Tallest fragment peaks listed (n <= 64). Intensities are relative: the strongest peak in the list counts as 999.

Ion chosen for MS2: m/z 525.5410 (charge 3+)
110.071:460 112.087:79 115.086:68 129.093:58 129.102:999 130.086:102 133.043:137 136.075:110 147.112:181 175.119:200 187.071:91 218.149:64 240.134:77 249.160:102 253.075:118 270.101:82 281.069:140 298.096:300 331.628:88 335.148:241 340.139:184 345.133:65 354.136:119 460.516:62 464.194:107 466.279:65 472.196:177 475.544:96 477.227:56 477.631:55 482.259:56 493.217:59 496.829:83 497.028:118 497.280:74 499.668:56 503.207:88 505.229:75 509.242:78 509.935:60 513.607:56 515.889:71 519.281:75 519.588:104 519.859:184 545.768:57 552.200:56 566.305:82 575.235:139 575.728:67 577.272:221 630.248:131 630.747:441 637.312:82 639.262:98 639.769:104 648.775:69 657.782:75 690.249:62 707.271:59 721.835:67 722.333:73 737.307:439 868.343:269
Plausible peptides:
#1 C[Carbamidomethyl]HQGSHMC[Carbamidomethyl]IEC[Carbamidomethyl]R, 0.99
Modifications: carbamidomethylation on C1, carbamidomethylation on C8 and carbamidomethylation on C11
Chemical formula: C59H95N23O20S4
Calculated mass: 1573.6007 Da
Mass error: +0.3 ppm
Share of listed intensity explained: 51%
Backbone bonds with an ion: 10 of 11
Taxon: Mus musculus
Neutral mass: 1573.601 Da
Stretches of unproven order: G4-S5
Matched peaks: imm(H) = 110.071 | imm(R-NH3) = 112.087 | a1 = 133.043 | y1 = 175.119 | a2 = 270.101 | b2 = 298.096 | y2 = 335.148 | b6-H2O++ = 345.133 | b6++ = 354.136 | y3 = 464.194 | y11+++ = 472.196 | b8++ = 499.668 | y7++ = 503.207 | prec-NH3+++ = 519.859 | b5-H2O = 552.200 | y9++ = 575.235 | y9++ isotope = 575.728 | y4 = 577.272 | y10-H2O++ = 630.248 | y10-NH3++ = 630.747 | y10++ = 639.262 | y10++ isotope = 639.769 | b6-NH3 = 690.249 | b6 = 707.271 | y5 = 737.307 | y6 = 868.343

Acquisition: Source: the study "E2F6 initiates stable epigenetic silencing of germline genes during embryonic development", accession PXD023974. Sample organism: Mus musculus. The sample: strain: E14TG2a embryonic stem cells; material: nuclear extract; genotype: control (no tagged E2F6); treatment: anti-HA immunoprecipitation. The instrument in this experiment was Q Exactive Plus.